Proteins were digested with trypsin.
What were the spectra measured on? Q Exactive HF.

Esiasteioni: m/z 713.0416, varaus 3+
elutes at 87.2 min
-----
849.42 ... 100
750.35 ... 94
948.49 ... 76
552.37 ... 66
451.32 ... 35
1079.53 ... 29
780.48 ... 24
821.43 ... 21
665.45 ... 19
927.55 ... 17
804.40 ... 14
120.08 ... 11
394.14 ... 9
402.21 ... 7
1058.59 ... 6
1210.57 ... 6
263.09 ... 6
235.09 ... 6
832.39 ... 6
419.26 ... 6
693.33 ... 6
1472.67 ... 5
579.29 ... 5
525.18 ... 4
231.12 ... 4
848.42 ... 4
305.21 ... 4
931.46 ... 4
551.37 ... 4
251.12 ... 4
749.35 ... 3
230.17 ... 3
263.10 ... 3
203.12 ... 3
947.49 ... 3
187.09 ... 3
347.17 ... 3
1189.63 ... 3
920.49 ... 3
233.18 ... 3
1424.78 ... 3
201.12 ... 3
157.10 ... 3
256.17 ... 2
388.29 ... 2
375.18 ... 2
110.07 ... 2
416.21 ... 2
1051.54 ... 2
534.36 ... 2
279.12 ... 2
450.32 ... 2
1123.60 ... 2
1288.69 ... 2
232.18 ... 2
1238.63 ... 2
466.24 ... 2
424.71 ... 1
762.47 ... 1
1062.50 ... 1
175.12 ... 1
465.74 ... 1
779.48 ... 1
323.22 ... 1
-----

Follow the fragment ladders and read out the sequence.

For precursor m/z 713.0416 and charge 3+: neutral mass 2136.103 Da.

Reading the y ions from the C-terminus, with water plus a proton (19.018) as the start:
y1 451.32: +432.30 = K(+304.21)
y2 552.37: +101.05 = T
y3 665.45: +113.08 = L/I
y4 780.48: +115.03 = D
y5 927.55: +147.07 = F
y6 1058.59: +131.04 = M
y7 1189.63: +131.04 = M
y8 1288.69: +99.06 = V
Beyond the last y ion, up to the whole peptide (MH+): 848.42 = a gap, left open

Here is the b series, read from the N-terminus and starting from a proton (1.007):
b1 419.26: +418.25 = N with the terminal +304.21
b2 579.29: +160.03 = C(+57.02)
b3 693.33: +114.04 = N
b4 750.35: +57.02 = G
b5 849.42: +99.07 = V
b6 948.49: +99.07 = V
b7 1079.53: +131.04 = M
b8 1210.57: +131.04 = M
b10 1472.67: +262.10 = a gap, perhaps D + F, or M + M
The last b ion falls 646.43 short of MH+ minus water, which corresponds to a gap, left open

[+304.2071]-NC[+57.0215]NGVVMMFDITK[+304.2071] is the matched peptide, and its calculated mass is 2136.103 Da. Note that the steps do not separate L from I.

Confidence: confident
Identified fragments:
b5: 849.42
b4: 750.35
b6: 948.49
y2: 552.37
y1: 451.32
b7: 1079.53
y4: 780.48
a5: 821.43
y3: 665.45
y5: 927.55
imm. F: 120.08
int. MFD: 394.14
y6: 1058.59
b8: 1210.57
int. MM: 263.09
int. MM-28: 235.09
b5-17: 832.39
b1: 419.26
b3: 693.33
b10: 1472.67
b2: 579.29
int. MMFD: 525.18
int. VM: 231.12
tag ion: 305.21
b6-17: 931.46
int. MF-28: 251.12
int. FD: 263.10
int. VM-28: 203.12
y7: 1189.63
a6: 920.49
int. GV: 157.10
int. GVV: 256.17
a7: 1051.54
y2-18: 534.36
int. MF: 279.12
y8: 1288.69
y4-18: 762.47
b7-17: 1062.50